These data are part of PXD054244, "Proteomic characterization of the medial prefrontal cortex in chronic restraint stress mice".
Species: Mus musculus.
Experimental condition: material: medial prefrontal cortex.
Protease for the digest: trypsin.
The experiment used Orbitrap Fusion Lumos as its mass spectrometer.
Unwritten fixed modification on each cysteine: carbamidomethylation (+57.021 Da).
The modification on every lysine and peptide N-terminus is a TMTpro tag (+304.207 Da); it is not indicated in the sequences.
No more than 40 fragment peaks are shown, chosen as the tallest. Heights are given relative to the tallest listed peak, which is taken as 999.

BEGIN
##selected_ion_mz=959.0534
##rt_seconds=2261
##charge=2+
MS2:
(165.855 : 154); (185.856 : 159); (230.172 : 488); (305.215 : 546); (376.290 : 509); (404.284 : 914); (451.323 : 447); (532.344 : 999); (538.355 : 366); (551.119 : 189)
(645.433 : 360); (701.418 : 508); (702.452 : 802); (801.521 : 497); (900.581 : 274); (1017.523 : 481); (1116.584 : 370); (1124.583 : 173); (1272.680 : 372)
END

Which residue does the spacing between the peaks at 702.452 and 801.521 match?
Subtraction gives 99.069, which matches the residue mass of valine (V) (99.068).

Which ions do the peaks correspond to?
305.215: intact tag, 376.290: a1, 404.284: b1, 451.323: y1, 532.344: b2, 538.355: y2, 645.433: b3, 701.418: y3, 702.452: b4, 801.521: b5, 900.581: b6, 1017.523: y7, 1116.584: y8, 1272.680: y10

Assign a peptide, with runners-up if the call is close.
VQIGVVGGSDYSK [99%]